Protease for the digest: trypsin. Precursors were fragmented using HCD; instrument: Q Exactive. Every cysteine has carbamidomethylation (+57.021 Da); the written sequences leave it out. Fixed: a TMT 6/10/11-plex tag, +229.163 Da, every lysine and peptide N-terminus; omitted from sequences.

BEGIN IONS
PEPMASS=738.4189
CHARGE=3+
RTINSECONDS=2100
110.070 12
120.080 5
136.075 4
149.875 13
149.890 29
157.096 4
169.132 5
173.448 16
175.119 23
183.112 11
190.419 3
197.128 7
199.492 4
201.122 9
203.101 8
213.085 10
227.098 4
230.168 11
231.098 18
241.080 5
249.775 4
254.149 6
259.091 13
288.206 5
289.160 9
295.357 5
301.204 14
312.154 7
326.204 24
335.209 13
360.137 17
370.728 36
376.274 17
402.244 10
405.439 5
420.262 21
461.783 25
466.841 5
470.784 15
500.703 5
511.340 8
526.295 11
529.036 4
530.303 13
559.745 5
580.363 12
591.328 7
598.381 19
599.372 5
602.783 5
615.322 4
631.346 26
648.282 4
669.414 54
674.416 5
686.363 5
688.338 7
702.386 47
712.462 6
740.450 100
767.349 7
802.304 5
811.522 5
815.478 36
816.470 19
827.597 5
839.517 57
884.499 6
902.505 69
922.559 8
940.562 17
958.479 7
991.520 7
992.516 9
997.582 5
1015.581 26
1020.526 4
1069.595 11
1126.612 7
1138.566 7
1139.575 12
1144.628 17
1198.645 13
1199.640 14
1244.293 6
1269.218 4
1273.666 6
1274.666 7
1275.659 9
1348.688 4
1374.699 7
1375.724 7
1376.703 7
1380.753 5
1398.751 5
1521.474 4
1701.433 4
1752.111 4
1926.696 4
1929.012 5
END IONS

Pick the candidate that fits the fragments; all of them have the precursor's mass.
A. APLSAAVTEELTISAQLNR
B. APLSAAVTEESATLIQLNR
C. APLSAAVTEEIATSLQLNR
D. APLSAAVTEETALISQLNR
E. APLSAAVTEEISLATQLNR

Option E.

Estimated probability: 99%
Ions assigned: 175.119 [y1 +R]; 289.160 [y2 +N]; 402.244 [y3 +L]; 530.303 [y4 +Q]; 631.346 [y5 +T]; 702.386 [y6 +A]; 815.478 [y7 +L]; 902.505 [y8 +S]; 1015.581 [y9 +I]; 1144.628 [y10 +E]; 1273.666 [y11 +E]; 1374.699 [y12 +T]; 301.204 [b1 +A]; 511.340 [b3 +PL]; 598.381 [b4 +S]; 669.414 [b5 +A]; 740.450 [b6 +A]; 839.517 [b7 +V]; 940.562 [b8 +T]; 1069.595 [b9 +E]; 1198.645 [b10 +E]; 1398.751 [b12 +IS]; 884.499 [y8-H2O]; 997.582 [y9-H2O]; 1126.612 [y10-H2O]; 580.363 [b4-H2O]; 922.559 [b8-H2O]; 1380.753 [b12-H2O]; 811.522 [a7]; 183.112 [int LS-H2O]; 201.122 [int LS]; 203.101 [int TE-CO]; 213.085 [int TE-H2O]; 231.098 [int TE]; 241.080 [int EE-H2O]; 259.091 [int EE]; 360.137 [int TEE]; 230.168 [tag ion]; 1199.640 [b10 iso1]; 1274.666 [y11 iso1]; 1275.659 [y11 iso2]